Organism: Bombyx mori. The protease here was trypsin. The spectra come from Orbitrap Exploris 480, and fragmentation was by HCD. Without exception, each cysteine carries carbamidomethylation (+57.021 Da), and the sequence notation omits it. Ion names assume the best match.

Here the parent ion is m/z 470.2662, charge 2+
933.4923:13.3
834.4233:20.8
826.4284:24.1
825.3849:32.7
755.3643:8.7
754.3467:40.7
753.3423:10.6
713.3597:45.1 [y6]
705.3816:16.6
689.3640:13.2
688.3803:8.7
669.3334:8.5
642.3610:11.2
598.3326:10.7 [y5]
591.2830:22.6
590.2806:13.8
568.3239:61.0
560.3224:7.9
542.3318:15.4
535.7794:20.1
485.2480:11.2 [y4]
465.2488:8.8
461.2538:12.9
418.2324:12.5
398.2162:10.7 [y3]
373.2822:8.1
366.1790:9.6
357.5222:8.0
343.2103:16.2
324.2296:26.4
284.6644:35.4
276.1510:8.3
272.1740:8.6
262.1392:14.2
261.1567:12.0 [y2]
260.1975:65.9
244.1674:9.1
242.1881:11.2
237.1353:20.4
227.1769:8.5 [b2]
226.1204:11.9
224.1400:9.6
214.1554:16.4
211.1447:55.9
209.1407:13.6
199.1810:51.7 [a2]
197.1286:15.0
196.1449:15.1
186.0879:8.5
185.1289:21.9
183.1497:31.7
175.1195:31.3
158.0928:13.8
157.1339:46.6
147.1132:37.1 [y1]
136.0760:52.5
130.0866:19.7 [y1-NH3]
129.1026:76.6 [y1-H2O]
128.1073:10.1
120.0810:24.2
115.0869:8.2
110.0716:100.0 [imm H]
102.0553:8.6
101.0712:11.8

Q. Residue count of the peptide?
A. Number of residues: 8.

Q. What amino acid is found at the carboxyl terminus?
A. That is lysine (K).

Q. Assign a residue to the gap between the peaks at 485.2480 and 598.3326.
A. Delta = 113.0846; match: leucine or isoleucine (L/I) (residue mass 113.0841).

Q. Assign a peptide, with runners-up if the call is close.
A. {"IIDLSHNK": "98%"}
Probably mixed in: QLVHVEHPQAPR [z=3] - y1 175.12, y2 272.17, y3 343.21, y5 568.32, y6 705.38, y7 834.42, y8 933.49